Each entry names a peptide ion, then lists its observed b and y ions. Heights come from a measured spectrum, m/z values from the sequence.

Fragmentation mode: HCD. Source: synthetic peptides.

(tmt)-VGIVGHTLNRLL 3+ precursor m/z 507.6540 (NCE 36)
m/z: 132.102 h: 7 ion: y1
m/z: 245.186 h: 4 ion: y2
m/z: 329.239 h: 9 ion: b1
m/z: 386.260 h: 34 ion: b2
m/z: 396.750 h: 18 ion: b6 2+
m/z: 401.287 h: 6 ion: y3
m/z: 433.764 h: 21 ion: y7 2+
m/z: 447.274 h: 15 ion: b7 2+
m/z: 462.275 h: 7 ion: y8 2+
m/z: 499.344 h: 82 ion: b3
m/z: 503.816 h: 3 ion: b8 2+
m/z: 511.809 h: 3 ion: y9 2+
m/z: 515.330 h: 22 ion: y4
m/z: 598.413 h: 38 ion: b4
m/z: 628.414 h: 50 ion: y5
m/z: 655.434 h: 100 ion: b5
m/z: 729.462 h: 87 ion: y6
m/z: 792.493 h: 2 ion: b6
m/z: 866.521 h: 7 ion: y7
m/z: 923.542 h: 15 ion: y8
m/z: 1022.611 h: 4 ion: y9

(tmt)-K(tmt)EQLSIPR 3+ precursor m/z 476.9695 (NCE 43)
m/z: 175.119 h: 51 ion: y1
m/z: 272.172 h: 50 ion: y2
m/z: 294.218 h: 13 ion: b1 2+
m/z: 358.739 h: 42 ion: b2 2+
m/z: 385.256 h: 9 ion: y3
m/z: 422.768 h: 100 ion: b3 2+
m/z: 472.288 h: 24 ion: y4
m/z: 479.310 h: 58 ion: b4 2+
m/z: 522.826 h: 86 ion: b5 2+
m/z: 579.368 h: 6 ion: b6 2+
m/z: 585.372 h: 15 ion: y5
m/z: 587.428 h: 4 ion: b1
m/z: 713.430 h: 20 ion: y6
m/z: 716.471 h: 3 ion: b2
m/z: 842.473 h: 18 ion: y7
m/z: 844.529 h: 7 ion: b3
m/z: 957.613 h: 2 ion: b4
m/z: 1044.645 h: 5 ion: b5

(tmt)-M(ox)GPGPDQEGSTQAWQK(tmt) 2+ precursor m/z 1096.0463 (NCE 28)
m/z: 376.276 h: 88 ion: y1
m/z: 377.206 h: 80 ion: b1
m/z: 434.227 h: 35 ion: b2
m/z: 504.334 h: 61 ion: y2
m/z: 531.280 h: 3 ion: b3
m/z: 588.301 h: 18 ion: b4
m/z: 690.414 h: 45 ion: y3
m/z: 761.451 h: 25 ion: y4
m/z: 800.381 h: 100 ion: b6
m/z: 802.399 h: 11 ion: y12 2+
m/z: 879.436 h: 29 ion: y14 2+
m/z: 889.509 h: 15 ion: y5
m/z: 907.947 h: 52 ion: y15 2+
m/z: 928.440 h: 7 ion: b7
m/z: 990.557 h: 11 ion: y6
m/z: 1057.482 h: 25 ion: b8
m/z: 1077.589 h: 7 ion: y7
m/z: 1114.504 h: 4 ion: b9
m/z: 1134.610 h: 33 ion: y8
m/z: 1201.536 h: 3 ion: b10
m/z: 1263.653 h: 5 ion: y9
m/z: 1391.712 h: 31 ion: y10
m/z: 1430.642 h: 3 ion: b12
m/z: 1501.679 h: 4 ion: b13
m/z: 1603.791 h: 2 ion: y12

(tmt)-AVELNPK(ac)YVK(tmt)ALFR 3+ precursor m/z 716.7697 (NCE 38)
m/z: 175.119 h: 63 ion: y1
m/z: 301.207 h: 58 ion: b1
m/z: 322.187 h: 13 ion: y2
m/z: 400.276 h: 38 ion: b2
m/z: 432.287 h: 4 ion: y5 2+
m/z: 435.271 h: 8 ion: y3
m/z: 481.821 h: 9 ion: y6 2+
m/z: 506.309 h: 19 ion: y4
m/z: 512.305 h: 5 ion: b7 2+
m/z: 529.318 h: 83 ion: b3
m/z: 563.353 h: 10 ion: y7 2+
m/z: 642.402 h: 50 ion: b4
m/z: 648.406 h: 3 ion: y8 2+
m/z: 696.932 h: 100 ion: y9 2+
m/z: 753.953 h: 20 ion: y10 2+
m/z: 756.445 h: 91 ion: b5
m/z: 810.495 h: 15 ion: y11 2+
m/z: 822.000 h: 14 ion: b10 2+
m/z: 853.498 h: 5 ion: b6
m/z: 857.519 h: 11 ion: b11 2+
m/z: 863.566 h: 12 ion: y5
m/z: 875.017 h: 15 ion: y12 2+
m/z: 914.061 h: 11 ion: b12 2+
m/z: 924.551 h: 14 ion: y13 2+
m/z: 962.635 h: 15 ion: y6
m/z: 987.595 h: 22 ion: b13 2+
m/z: 1023.604 h: 8 ion: b7
m/z: 1125.698 h: 21 ion: y7
m/z: 1186.667 h: 3 ion: b8
m/z: 1285.735 h: 3 ion: b9
m/z: 1295.804 h: 5 ion: y8
m/z: 1392.856 h: 25 ion: y9
m/z: 1506.899 h: 6 ion: y10